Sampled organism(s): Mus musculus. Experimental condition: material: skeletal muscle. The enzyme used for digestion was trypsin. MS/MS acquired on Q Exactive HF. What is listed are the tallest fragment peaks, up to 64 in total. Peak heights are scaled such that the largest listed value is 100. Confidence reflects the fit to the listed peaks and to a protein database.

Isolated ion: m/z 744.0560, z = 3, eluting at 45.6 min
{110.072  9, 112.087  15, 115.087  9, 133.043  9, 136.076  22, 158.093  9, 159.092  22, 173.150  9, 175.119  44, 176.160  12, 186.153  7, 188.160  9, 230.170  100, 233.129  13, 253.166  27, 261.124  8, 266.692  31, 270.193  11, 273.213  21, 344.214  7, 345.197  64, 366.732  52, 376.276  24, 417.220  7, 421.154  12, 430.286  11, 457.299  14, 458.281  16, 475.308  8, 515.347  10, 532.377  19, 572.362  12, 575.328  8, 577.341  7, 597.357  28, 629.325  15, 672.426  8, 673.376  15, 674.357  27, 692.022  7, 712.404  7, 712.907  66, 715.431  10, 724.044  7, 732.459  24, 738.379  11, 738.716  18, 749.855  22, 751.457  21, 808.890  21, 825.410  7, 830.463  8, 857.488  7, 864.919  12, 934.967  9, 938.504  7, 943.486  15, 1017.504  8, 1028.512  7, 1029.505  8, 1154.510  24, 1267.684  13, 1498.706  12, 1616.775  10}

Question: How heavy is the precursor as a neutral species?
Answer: The expression (m/z − 1.00728) × 3 evaluates to 2229.146 Da.

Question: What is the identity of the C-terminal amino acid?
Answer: Arginine (R).

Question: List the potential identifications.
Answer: (tmt)-DIRPYC(cam)YWDAEK(tmt)R [confident]

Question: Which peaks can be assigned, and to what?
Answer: 230.170 intact tag; 345.197 b1; 366.732 y4^2+; 175.119 y1; 266.692 y2^2+; 597.357 b3-NH3; 732.459 y4; 136.076 imm Y; 159.092 imm W; 749.855 b9^2+; 808.890 y10^2+; 532.377 y2; 738.716 parent-NH3^3+ isotope; 458.281 b2; 673.376 DAEK(tmt) internal; 629.325 y12^3+; 112.087 imm R-NH3; 943.486 y12^2+; 233.129 PY-CO internal; 421.154 PYC(cam) internal; 1498.706 b9; 270.193 IR internal; 430.286 a2; 738.379 parent-NH3^3+; 715.431 y4-NH3; 515.347 y2-NH3; 1616.775 y10; 133.043 imm C(cam); 934.967 y12-NH3^2+; 158.093 y1-NH3; 830.463 y5-NH3; 261.124 PY internal; 1017.504 b6-NH3